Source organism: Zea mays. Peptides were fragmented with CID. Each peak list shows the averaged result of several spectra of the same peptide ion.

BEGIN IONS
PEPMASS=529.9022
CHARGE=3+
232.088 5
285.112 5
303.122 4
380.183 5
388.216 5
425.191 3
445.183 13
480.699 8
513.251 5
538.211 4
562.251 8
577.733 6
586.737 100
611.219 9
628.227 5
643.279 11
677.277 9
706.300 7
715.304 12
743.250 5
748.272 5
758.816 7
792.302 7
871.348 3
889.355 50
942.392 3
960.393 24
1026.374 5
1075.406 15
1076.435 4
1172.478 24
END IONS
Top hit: ASGSLPDAPDDHYDK (prob. 0.99)
PTMs: none; Molecular formula: C67H98N18O27; Stretches of unproven order: G3-S4, Y13-K15
Peak labels: 586.737 [y10++], 889.355 [y7], 960.393 [y8], 1172.478 [y10], 1075.406 [y9], 445.183 [y7++], 715.304 [y13++], 643.279 [y11++], 611.219 [int(PDAPDD)], 677.277 [y5], 480.699 [y8++], 562.251 [y4], 792.302 [y6], 758.816 [y14++], 706.300 [y13-H2O++], 577.733 [y10-H2O++], 232.088 [int(SGS)], 285.112 [b4-H2O], 513.251 [b6], 628.227 [int(PDDHY)], 743.250 [int(PDDHYD)], 538.211 [y9++], 303.122 [b4], 942.392 [y8-H2O], 425.191 [y3], 871.348 [y7-H2O]